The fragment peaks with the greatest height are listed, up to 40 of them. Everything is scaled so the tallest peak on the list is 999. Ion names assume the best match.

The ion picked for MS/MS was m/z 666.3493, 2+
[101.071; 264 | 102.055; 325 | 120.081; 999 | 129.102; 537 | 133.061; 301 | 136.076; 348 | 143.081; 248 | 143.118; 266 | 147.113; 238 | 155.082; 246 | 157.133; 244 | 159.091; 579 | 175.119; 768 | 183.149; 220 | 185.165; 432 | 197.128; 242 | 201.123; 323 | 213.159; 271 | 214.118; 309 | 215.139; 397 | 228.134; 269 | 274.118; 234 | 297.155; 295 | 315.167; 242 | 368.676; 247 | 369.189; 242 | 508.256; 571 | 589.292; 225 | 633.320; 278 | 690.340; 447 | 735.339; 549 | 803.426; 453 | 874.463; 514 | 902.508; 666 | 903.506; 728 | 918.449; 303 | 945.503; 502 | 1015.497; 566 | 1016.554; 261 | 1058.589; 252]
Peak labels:
175.119	y1 +R
589.292	y5
690.340	y6 +T
803.426	y7 +L
874.463	y8 +A
945.503	y9 +A
1058.589	y10 +L
274.118	b2 +WS
369.189	b3-H2O
102.055	immonium E
159.091	immonium W
Hits:
- WSLAALTGEVQ[Deamidated]R: strong
Chemical formula: C59H94N16O19 | Calculated mass: 1330.6881 Da | Backbone bonds with an ion: 7 of 11 | Measured neutral mass: 1330.684 Da | Stretches of unproven order: W1-S2, G8-Q11

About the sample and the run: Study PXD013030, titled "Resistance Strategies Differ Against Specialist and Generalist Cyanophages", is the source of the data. Recorded for this sample: organism: Synechococcus; treatment: uninfected. Protease for the digest: trypsin. The measurements used Q Exactive as the mass spectrometer and HCD for fragmentation.